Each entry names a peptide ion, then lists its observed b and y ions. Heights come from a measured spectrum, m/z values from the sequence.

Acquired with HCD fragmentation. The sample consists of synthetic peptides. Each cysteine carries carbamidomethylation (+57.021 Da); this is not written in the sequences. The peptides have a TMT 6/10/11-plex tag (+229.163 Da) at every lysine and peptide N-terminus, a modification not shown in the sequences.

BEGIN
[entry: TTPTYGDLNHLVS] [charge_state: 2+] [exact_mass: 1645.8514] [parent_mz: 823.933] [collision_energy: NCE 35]
m/e, Relative intensity [%], Ion
1329.6637, 1, b10
1192.6047, 100, b9
1078.5618, 27, b8
965.4777, 81, b7
854.4366, 1, y8
850.4508, 8, b6
793.4293, 17, b5
771.4117, 4, b12^2
721.8775, 15, b11^2
665.3354, 80, b10^2
630.3660, 30, b4
569.3042, 1, y5
509.2536, 2, y9^2
455.2613, 7, y4
432.2656, 38, b2
331.2179, 18, b1
END

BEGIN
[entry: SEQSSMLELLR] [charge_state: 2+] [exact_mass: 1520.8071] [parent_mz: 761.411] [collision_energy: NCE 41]
m/e, Relative intensity [%], Ion
1234.6187, 7, b9
1205.6195, 7, y10
1121.5345, 45, b8
1076.5769, 19, y9
992.4920, 29, b7
948.5182, 15, y8
879.4080, 69, b6
861.4863, 7, y7
774.4542, 8, y6
748.3675, 58, b5
661.3354, 17, b4
643.4138, 12, y5
574.3034, 25, b3
530.3297, 12, y4
446.2448, 27, b2
401.2871, 36, y3
317.2022, 19, b1
288.2030, 14, y2
175.1190, 100, y1
END

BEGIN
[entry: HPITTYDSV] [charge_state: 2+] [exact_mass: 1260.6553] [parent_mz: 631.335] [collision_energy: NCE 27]
m/e, Relative intensity [%], Ion
1144.5836, 2, b8
1057.5516, 17, b7
942.5247, 12, b6
895.4407, 5, y8
779.4613, 18, b5
685.3039, 5, y6
678.4136, 16, b4
584.2562, 4, y5
577.3660, 36, b3
572.7955, 51, b8^2
529.2794, 100, b7^2
483.2086, 6, y4
471.7660, 5, b6^2
390.2343, 16, b5^2
367.2291, 25, b1
339.7104, 8, b4^2
320.1452, 6, y3
205.1183, 23, y2
118.0863, 3, y1
END

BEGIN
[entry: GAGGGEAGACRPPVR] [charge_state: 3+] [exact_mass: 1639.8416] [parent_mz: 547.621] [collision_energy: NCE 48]
m/e, Relative intensity [%], Ion
1283.6273, 2, y13
1017.4621, 3, b10
857.4315, 6, b9
786.3943, 20, b8
733.8722, 3, b14^2
729.3729, 9, b7
677.8359, 5, y14^2
658.3358, 73, b6
642.3173, 3, y13^2
587.2853, 10, b11^2
529.2932, 67, b5
492.2638, 16, y9^2
472.2717, 34, b4
468.2929, 100, y4
456.7452, 2, y8^2
428.2345, 3, y7^2
415.2502, 19, b3
392.7160, 2, y6^2
371.2401, 17, y3
358.2288, 12, b2
287.1917, 13, b1
274.1874, 4, y2
234.6501, 4, y4^2
175.1190, 99, y1
END

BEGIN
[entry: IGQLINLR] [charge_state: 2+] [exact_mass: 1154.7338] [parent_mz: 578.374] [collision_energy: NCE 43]
m/e, Relative intensity [%], Ion
868.5453, 27, b6
813.4941, 47, y7
756.4727, 5, y6
754.5024, 24, b5
641.4184, 92, b4
628.4141, 7, y5
528.3343, 100, b3
515.3300, 10, y4
402.2459, 10, y3
400.2757, 18, b2
343.2543, 26, b1
288.2030, 12, y2
175.1190, 80, y1
END

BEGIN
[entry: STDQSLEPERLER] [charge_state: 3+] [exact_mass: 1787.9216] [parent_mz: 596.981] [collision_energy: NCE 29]
m/e, Relative intensity [%], Ion
990.4941, 29, b7
807.9122, 86, b12^2
748.3675, 14, b5
628.8333, 100, y10^2
533.2769, 43, b3
400.2247, 71, y6^2
287.1770, 14, y4^2
175.1190, 29, y1
END

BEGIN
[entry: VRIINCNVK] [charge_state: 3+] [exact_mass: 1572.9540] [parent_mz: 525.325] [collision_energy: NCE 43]
m/e, Relative intensity [%], Ion
1245.7299, 2, y8
1099.6244, 9, b7
1089.6288, 2, y7
976.5447, 5, y6
863.4606, 10, y5
825.5508, 8, b5
749.4177, 11, y4
623.3686, 3, y8^2
599.8500, 3, b8^2
598.4238, 4, b3
589.3871, 21, y3
550.3158, 46, b7^2
493.2943, 16, b6^2
485.3397, 17, b2
475.3441, 38, y2
413.2790, 9, b5^2
376.2757, 100, y1
356.2576, 5, b4^2
329.2386, 14, b1
299.7155, 5, b3^2
243.1735, 36, b2^2
END